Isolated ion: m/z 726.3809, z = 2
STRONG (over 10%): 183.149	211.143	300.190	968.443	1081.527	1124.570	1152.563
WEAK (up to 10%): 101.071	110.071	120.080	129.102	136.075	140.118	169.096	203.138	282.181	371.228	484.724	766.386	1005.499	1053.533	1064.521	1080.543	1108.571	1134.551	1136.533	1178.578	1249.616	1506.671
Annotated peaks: 203.138: y2 +IA, 300.190: y3 +P, 371.228: y4 +A, 766.386: b6, 968.443: b8 +SD, 484.724: b8^2, 1081.527: b9 +I, 1152.563: b10 +A, 1249.616: b11 +P, 282.181: y3-18, 1134.551: b10-18, 1053.533: a9, 1124.570: a10, 169.096: internal AP, 183.149: internal PI-28, 211.143: internal PI, 120.080: immonium F
First choice: FSFRVESDIAPIA (prob. 90%)
PTMs: none
Formula: C67H102N16O20
Precursor error: +1.1 ppm
Intensity explained: 91%
Bonds covered: 5 of 12
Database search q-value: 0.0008

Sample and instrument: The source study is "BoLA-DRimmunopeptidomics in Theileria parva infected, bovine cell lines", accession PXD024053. Origin (species): Bos taurus. No protease digestion was performed before the peptides were measured.